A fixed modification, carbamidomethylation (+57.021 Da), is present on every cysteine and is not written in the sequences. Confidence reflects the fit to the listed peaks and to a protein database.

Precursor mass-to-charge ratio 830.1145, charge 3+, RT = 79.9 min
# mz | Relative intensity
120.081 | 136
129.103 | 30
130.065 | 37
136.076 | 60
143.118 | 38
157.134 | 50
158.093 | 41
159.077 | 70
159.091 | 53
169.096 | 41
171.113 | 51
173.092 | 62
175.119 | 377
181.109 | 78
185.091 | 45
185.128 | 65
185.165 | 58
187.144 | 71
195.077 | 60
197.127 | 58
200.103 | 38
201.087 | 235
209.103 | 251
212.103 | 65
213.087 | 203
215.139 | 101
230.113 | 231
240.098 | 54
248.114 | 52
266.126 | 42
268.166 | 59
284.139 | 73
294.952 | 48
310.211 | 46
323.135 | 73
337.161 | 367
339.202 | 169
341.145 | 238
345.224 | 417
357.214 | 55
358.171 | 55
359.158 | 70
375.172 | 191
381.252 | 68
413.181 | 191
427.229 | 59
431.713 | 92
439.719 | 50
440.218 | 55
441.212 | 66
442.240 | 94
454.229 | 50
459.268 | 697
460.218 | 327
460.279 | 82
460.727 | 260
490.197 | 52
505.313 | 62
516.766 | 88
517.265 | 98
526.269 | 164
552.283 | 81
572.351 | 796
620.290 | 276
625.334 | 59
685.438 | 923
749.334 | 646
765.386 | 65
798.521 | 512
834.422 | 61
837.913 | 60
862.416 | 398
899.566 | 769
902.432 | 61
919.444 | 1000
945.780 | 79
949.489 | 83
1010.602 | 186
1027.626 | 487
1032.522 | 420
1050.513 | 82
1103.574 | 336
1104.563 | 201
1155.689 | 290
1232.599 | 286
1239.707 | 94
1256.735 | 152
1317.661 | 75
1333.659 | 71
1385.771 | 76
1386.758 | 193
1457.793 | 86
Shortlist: {"HAGAPWELGLAETQQTLLLNGLR": "99%"}
Mods: none
Chemical formula: C111H178N32O33
Calculated mass: 2487.3234 Da
Intensity explained: 85%
Cleavages seen: 19 of 22
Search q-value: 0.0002
Order not fixed by the main ion series: H1-A2, P5-W6, G21-L22
What each peak is:
- 919.444: b9
- 685.438: y6
- 572.351: y5
- 899.566: y8
- 459.268: y4
- 749.334: b7
- 798.521: y7
- 1027.626: y9
- 1032.522: b10
- 345.224: y3
- 862.416: b8
- 175.119: y1
- 337.161: b4
- 1103.574: b11
- 460.218: b9 2+
- 1155.689: y10
- 1232.599: b12
- 620.290: b6
- 460.727: b9 2+ iso1
- 209.103: b2
- 341.145: int. ETQ-H2O
- 201.087: int. AE
- 230.113: int. TQ
- 1104.563: b11 iso1
- 413.181: int. PWE
- 375.172: b7 2+
- 1010.602: y9-NH3
- 526.269: int. PWEL
- 1256.735: y11
- 215.139: int. TL
- 517.265: b10 2+ iso1
- 442.240: y4-NH3
- 1239.707: y11-NH3
- 431.713: b8 2+
- 516.766: b10 2+
- 460.279: y4 iso1
- 552.283: b11 2+
- 181.109: a2
- 1385.771: y12
- 284.139: int. PW
- 187.144: int. TL-CO
- 1333.659: b13
- 359.158: int. ETQ
- 185.128: int. LA
- 212.103: int. TQ-H2O
- 173.092: int. AE-CO
- 505.313: y9-H2O 2+
- 834.422: a8
- 197.127: int. TL-H2O
- 358.171: int. TQQ
- 159.091: W immonium
- 248.114: b3-H2O
- 171.113: int. LG
- 157.134: int. LA-CO
- 266.126: b3
- 158.093: y1-NH3
- 169.096: int. AP
- 200.103: int. AGA
- 143.118: int. LG-CO

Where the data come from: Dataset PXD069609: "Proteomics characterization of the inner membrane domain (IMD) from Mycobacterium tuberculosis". The analysed material came from Mycobacterium tuberculosis TBR27. Sample details: material: inner membrane domain fraction; medium: Middlebrook 7H9 with OADC. The digesting enzyme was trypsin. Which instrument? Q Exactive.